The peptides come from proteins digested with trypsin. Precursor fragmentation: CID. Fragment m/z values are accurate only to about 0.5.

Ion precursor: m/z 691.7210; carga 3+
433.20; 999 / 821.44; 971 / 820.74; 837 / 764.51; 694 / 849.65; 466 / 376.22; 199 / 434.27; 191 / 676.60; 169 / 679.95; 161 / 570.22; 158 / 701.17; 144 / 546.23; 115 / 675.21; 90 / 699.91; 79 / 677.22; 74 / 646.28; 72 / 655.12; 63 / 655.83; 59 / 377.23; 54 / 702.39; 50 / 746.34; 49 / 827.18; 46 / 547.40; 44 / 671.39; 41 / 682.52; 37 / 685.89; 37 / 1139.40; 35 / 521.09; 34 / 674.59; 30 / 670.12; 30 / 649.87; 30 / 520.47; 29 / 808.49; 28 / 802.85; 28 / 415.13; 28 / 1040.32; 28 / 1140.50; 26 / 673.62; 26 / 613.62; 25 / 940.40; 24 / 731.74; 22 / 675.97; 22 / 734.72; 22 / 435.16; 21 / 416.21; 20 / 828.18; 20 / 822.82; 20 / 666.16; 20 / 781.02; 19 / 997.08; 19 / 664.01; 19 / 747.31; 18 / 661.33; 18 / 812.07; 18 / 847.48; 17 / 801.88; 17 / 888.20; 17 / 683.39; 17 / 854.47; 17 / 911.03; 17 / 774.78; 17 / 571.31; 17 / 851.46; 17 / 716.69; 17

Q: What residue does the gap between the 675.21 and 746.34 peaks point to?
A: Here the gap is 71.13, a match for alanine (A) with its residue mass of 71.04.

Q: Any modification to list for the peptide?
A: Yes, as follows: a TMT 6/10/11-plex tag on the N-terminus and a TMT 6/10/11-plex tag on K15.

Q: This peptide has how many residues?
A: Length: 15 residues.

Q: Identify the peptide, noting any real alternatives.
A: [+229.1629]-ENDIPLEVSTAELGK[+229.1629]
Posterior probability: 99%

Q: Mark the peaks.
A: 433.20 = y2, 820.74 = b13++, 764.51 = b12++, 849.65 = b14++, 376.22 = y1, 434.27 = y2 isotope, 570.22 = b8++ or b3-H2O, 701.17 = b4, 546.23 = y3, 675.21 = y4, 699.91 = b11++, 377.23 = y1 isotope, 746.34 = y5, 547.40 = y3 isotope, 1139.40 = b8, 1140.50 = b8 isotope, 747.31 = y5 isotope

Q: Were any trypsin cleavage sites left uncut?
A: It has none.